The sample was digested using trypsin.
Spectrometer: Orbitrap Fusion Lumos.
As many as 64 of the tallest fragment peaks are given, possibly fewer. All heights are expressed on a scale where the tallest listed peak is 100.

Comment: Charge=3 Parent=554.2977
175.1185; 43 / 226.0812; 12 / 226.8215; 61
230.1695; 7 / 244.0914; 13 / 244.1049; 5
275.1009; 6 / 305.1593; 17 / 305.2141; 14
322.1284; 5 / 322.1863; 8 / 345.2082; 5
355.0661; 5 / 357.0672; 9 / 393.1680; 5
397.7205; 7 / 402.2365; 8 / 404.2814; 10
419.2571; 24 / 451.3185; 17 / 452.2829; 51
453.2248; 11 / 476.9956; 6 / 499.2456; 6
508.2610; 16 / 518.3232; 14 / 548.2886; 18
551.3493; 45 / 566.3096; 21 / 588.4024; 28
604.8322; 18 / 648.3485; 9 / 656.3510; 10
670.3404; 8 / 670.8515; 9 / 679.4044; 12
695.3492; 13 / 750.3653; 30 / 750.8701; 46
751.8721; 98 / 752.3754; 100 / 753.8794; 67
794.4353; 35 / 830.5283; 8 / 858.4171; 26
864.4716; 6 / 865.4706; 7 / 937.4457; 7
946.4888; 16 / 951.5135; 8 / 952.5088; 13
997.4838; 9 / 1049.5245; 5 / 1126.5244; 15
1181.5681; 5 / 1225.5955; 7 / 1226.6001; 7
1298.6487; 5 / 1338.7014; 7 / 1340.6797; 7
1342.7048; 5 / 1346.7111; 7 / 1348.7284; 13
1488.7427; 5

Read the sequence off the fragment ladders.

Precursor (3+) at m/z 554.2977: neutral mass 1659.871 Da.

Stepping through the y ions from the C-terminus, beginning from water plus a proton (19.018):
y1 175.1185: +156.1007 = R
y2 322.1863: +147.0678 = F
y3 453.2248: +131.0385 = M
y4 566.3096: +113.0848 = L/I
y5 695.3492: +129.0396 = E
y6 858.4171: +163.0679 = Y
From the final y ion to the full peptide (MH+): 802.46 = an open gap

With a proton (1.007) as the starting point, the b ladder from the N-terminus reads:
b1 419.2571: +418.2498 = N with the terminal +304.21
b2 518.3232: +99.0661 = V

Given the precursor mass, the b ion at 518.3232 and the y ion at 858.4171 break bonds that are 285.15 apart: possibly E + R, or V + W

Putting the steps together: [+304.2071]-NV<285.15>YELMFR. This is not a full sequence. Read L as L or I.

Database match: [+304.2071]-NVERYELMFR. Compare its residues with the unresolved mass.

285.15 = ER (calculated 285.144)
The whole peptide comes to 1659.873 Da, against 1659.871 measured.

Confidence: 0.99
Matched peaks: 175.1185 = y(1); 322.1863 = y(2); 453.2248 = y(3); 566.3096 = y(4); 695.3492 = y(5); 858.4171 = y(6); 419.2571 = b(1); 518.3232 = b(2); 402.2365 = b(4)(2+); 548.2886 = b(6)(2+); 604.8322 = b(7)(2+); 305.1593 = y(2)-NH3; 997.4838 = y(7)-NH3; 499.2456 = y(7)-NH3(2+); 1126.5244 = y(8)-NH3; 1225.5955 = y(9)-NH3; 305.2141 = whole tag; 1226.6001 = y(9)-NH3 13C